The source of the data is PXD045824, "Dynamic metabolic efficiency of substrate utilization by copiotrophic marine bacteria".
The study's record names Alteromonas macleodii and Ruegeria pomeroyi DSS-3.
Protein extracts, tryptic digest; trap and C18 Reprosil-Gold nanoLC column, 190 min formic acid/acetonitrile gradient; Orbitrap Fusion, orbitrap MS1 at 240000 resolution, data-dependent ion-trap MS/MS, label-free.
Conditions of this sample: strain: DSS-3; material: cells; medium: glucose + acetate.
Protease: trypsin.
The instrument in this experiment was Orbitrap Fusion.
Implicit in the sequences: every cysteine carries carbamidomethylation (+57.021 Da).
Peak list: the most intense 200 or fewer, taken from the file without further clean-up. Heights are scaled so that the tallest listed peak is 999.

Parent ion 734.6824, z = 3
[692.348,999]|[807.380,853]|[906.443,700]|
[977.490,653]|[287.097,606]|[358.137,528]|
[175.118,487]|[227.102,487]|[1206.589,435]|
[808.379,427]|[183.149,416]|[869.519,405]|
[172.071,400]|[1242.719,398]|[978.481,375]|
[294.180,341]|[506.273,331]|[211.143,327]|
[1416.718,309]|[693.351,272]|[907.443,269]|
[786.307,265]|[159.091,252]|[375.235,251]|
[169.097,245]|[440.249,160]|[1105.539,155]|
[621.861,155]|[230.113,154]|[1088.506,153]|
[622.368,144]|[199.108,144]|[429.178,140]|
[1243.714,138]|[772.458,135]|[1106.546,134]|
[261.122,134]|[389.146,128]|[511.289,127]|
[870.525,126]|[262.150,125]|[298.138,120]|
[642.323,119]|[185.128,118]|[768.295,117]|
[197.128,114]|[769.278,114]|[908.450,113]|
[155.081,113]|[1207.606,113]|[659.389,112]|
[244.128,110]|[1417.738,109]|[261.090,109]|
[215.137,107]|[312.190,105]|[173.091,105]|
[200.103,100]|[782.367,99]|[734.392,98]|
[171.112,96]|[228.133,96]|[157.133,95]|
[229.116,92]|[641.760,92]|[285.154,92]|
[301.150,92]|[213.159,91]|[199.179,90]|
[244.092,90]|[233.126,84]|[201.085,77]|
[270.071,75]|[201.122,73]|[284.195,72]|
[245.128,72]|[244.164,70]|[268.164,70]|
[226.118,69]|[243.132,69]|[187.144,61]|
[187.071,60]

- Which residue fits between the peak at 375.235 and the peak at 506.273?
  Gap: 131.038 | Match: methionine (M) | Residue mass: 131.040

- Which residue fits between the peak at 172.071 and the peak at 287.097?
  The difference is 115.026, which corresponds to aspartate (D), residue mass 115.027.

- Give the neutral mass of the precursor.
  Subtract 1.00728 from the m/z and multiply the result by 3: 2201.025 Da.

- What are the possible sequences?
  NGDAPEMAPLTQAVDWMLSR, probability 99%

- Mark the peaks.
  175.118: y1 +R | 262.150: y2 +S | 375.235: y3 +L | 506.273: y4 +M | 692.348: y5 +W | 807.380: y6 +D | 906.443: y7 +V | 977.490: y8 +A | 1105.539: y9 +Q | 1206.589: y10 +T | 1416.718: y12 +PL | 172.071: b2 +NG | 287.097: b3 +D | 358.137: b4 +A | 786.307: b8 | 1088.506: y9-NH3 | 270.071: b3-NH3 | 768.295: b8-H2O | 769.278: b8-NH3 | 169.097: int AP | 171.112: int AV | 183.149: int PL-CO | 187.071: int DA | 187.144: int LT-CO | 197.128: int LT-H2O | 199.108: int PE-CO | 200.103: int QA | 201.122: int LS | 211.143: int PL | 215.137: int LT | 227.102: int PE | 230.113: int TQ | 244.092: int GDA | 261.090: int EM | 294.180: int PLT-H2O | 298.138: int APE | 301.150: int TQA | 312.190: int PLT | 429.178: int APEM | 440.249: int PLTQ | 511.289: int PLTQA | 159.091: immonium W | 693.351: y5 13C | 808.379: y6 13C | 907.443: y7 13C | 908.450: y7 13C2 | 1106.546: y9 13C

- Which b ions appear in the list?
  b2, b3, b4 and b8.